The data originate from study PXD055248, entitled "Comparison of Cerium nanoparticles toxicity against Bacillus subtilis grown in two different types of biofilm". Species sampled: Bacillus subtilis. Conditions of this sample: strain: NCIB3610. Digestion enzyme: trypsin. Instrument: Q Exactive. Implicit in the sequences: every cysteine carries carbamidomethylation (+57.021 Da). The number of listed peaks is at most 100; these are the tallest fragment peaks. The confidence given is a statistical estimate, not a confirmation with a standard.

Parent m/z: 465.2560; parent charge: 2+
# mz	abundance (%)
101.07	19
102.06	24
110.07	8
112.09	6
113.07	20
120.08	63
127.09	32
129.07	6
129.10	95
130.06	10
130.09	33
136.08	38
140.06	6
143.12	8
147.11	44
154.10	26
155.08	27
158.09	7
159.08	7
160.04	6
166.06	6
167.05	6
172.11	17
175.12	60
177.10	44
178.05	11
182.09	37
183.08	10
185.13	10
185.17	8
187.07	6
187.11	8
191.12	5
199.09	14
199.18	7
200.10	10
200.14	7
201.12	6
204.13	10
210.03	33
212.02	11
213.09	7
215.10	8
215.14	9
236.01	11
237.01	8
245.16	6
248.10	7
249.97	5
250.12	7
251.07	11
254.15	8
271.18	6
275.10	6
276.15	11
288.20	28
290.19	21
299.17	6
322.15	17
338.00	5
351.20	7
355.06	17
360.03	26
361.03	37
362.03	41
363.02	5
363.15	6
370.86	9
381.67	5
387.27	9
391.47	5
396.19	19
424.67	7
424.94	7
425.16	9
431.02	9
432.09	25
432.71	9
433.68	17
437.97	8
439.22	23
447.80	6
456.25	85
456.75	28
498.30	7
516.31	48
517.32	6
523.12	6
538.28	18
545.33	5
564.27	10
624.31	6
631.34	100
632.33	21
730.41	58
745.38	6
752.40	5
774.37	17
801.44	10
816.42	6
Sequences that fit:
1. QAVDEVLR (99%)
Error: -0.4 ppm; Explained intensity: 33%; Bonds covered: 7 of 7; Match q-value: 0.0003
Assigned peaks:
- a1, 101.07
- Imm-E, 102.06
- Imm-R-NH3, 112.09
- y1-NH3, 158.09
- a2, 172.11
- y1, 175.12
- b2-H2O, 182.09
- b2-NH3, 183.08
- b2, 200.10
- a3, 271.18
- y2, 288.20
- b3, 299.17
- y3, 387.27
- b4-H2O, 396.19
- prec-H2O++, 456.25
- y4-H2O, 498.30
- y4, 516.31
- y5, 631.34
- y6, 730.41
- y7, 801.44